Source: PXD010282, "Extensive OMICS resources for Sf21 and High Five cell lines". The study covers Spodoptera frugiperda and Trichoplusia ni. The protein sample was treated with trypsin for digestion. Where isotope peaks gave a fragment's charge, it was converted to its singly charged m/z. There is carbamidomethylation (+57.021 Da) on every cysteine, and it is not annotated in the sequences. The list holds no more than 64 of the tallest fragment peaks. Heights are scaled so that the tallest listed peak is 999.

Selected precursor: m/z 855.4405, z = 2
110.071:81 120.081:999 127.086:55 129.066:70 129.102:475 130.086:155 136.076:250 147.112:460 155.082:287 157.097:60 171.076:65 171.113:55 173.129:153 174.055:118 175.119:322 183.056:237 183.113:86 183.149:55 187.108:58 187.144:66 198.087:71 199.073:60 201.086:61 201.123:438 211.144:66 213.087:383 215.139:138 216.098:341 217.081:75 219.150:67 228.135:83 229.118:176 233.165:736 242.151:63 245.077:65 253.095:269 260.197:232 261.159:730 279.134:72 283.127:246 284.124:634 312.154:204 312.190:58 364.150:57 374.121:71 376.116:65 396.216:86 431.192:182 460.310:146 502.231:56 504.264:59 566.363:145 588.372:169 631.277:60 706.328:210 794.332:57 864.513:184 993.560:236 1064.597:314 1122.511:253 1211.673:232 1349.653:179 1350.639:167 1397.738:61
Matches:
  TNPGEFAEYIQSILK (0.99)
Modifications: none
Elemental formula: C78H120N18O25
Theoretical neutral mass: 1708.8672 Da
Precursor error: -0.4 ppm
Backbone bonds with an ion: 10 of 14
Taxon: Spodoptera frugiperda
Residues whose order the peaks leave open: T1-N2, G4-E5, Y9-I10, S12-I13
Peaks accounted for: 147.11 y1; 260.20 y2; 460.31 y4; 588.37 y5; 864.51 y7; 993.56 y8; 1064.60 y9; 1211.67 y10; 1397.74 y12; 216.10 b2; 1122.51 b10; 129.10 y1-H2O; 130.09 y1-NH3; 198.09 b2-H2O; 199.07 b2-NH3; 284.12 int(PGE); 364.15 int(AEY); 431.19 int(PGEF); 502.23 int(PGEFA); 120.08 imm F; 136.08 imm Y